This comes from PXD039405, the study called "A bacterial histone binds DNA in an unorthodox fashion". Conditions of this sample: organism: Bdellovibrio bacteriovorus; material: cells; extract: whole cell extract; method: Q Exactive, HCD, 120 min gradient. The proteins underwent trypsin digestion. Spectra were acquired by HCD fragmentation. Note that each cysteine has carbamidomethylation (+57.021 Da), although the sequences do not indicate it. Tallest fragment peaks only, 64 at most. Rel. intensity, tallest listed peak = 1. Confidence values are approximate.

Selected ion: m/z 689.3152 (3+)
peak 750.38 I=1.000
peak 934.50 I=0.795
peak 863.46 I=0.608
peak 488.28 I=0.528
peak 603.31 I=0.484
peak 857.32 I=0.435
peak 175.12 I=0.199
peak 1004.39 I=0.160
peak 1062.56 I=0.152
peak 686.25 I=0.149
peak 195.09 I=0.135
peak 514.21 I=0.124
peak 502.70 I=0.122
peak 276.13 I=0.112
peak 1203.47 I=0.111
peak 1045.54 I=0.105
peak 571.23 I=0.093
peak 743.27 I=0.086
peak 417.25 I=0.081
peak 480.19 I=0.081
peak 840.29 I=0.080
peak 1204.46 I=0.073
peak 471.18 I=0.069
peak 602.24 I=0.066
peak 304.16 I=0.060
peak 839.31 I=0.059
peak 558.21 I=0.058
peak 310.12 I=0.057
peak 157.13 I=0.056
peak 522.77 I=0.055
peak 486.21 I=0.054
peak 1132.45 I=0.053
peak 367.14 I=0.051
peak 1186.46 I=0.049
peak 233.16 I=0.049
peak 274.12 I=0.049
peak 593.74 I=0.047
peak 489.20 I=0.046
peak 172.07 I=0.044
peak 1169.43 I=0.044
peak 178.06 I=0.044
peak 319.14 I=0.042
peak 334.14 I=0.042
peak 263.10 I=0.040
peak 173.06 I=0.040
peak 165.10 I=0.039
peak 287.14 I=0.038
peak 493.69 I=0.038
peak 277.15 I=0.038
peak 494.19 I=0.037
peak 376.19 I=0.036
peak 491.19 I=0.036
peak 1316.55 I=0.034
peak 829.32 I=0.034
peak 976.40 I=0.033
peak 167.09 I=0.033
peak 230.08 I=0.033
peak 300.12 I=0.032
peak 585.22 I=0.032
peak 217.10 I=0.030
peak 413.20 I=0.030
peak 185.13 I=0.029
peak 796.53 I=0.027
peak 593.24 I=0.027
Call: GHDGFGDGNFQALFDAIER
Probability: 0.99
Alternative assignments: none
Calculated mass: 2064.9290 Da
Precursor error: -2.5 ppm
Bond coverage: 17 of 18
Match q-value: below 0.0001
Precursor neutral mass: 2064.924 Da
Residues whose order the peaks leave open: G1-H2
Matched peaks: y1 175.12; y2 304.16; y3 417.25; y4 488.28; y5 603.31; y6 750.38; y7 863.46; y8 934.50; y9 1062.56; b2 195.09; b3 310.12; b4 367.14; b5 514.21; b6 571.23; b7 686.25; b8 743.27; b9 857.32; b10 1004.39; b10^2 502.70; b11 1132.45; b12 1203.47; b12^2 602.24; y2-NH3 287.14; y9-NH3 1045.54; y9-H2O^2 522.77; b9-H2O 839.31; b9-NH3 840.29; b10-H2O^2 493.69; b10-NH3^2 494.19; b11-NH3^2 558.21; b12-NH3 1186.46; b12-H2O^2 593.24; a2 167.09; a5 486.21; a9 829.32; a10 976.40; internal AL-CO 157.13; internal GN 172.07; internal DG 173.06; internal AL 185.13; internal GDG 230.08; internal FD 263.10; internal FQ 276.13; internal GNF 319.14; internal FDA 334.14; internal LFD 376.19